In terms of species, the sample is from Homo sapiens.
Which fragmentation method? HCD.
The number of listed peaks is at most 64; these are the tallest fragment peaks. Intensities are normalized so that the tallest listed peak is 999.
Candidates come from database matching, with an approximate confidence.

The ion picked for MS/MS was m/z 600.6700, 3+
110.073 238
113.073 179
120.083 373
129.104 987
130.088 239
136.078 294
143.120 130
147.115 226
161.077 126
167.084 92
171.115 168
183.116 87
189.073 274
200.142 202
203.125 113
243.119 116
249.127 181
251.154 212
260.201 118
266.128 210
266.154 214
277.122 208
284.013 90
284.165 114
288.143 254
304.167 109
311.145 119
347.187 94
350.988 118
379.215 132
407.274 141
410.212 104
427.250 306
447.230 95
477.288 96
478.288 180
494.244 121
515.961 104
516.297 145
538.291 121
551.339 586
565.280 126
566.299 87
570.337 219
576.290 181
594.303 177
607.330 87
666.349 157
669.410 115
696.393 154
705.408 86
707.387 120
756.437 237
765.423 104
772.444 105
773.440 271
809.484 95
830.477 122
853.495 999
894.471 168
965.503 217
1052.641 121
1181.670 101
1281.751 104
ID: (ac)-VIHQVEAKPSVYFIK
ID confidence: probable
Modified residues: acetylation on the N-terminus
Matched intensity: 54%
Bond coverage: 9 of 14
Measured neutral mass: 1798.988 Da
Ion assignments:
110.073 238 immonium H
113.073 179 ?
120.083 373 immonium F
129.104 987 y1-H2O
130.088 239 y1-NH3
136.078 294 immonium Y
143.120 130 ?
147.115 226 y1
161.077 126 ?
167.084 92 ?
171.115 168 ?
183.116 87 ?
189.073 274 ?
200.142 202 ?
203.125 113 ?
243.119 116 ?
249.127 181 ?
251.154 212 ?
260.201 118 y2
266.128 210 ?
266.154 214 internal PSV-H2O
277.122 208 ?
284.013 90 ?
284.165 114 internal PSV
288.143 254 ?
304.167 109 ?
311.145 119 ?
347.187 94 ?
350.988 118 ?
379.215 132 internal IHQ
407.274 141 y3
410.212 104 internal VYF
427.250 306 y7++
447.230 95 internal PSVY
477.288 96 ?
478.288 180 internal IHQV
494.244 121 internal HQVE
515.961 104 y13+++
516.297 145 y13+++ isotope
538.291 121 ?
551.339 586 ?
565.280 126 ?
566.299 87 ?
570.337 219 y4
576.290 181 ?
594.303 177 internal PSVYF
607.330 87 ?
666.349 157 ?
669.410 115 y5
696.393 154 y12-NH3++
705.408 86 ?
707.387 120 internal PSVYFI
756.437 237 y6
765.423 104 ?
772.444 105 ?
773.440 271 y13++
809.484 95 ?
830.477 122 ?
853.495 999 y7
894.471 168 ?
965.503 217 ?
1052.641 121 ?
1181.670 101 y10
1281.751 104 ?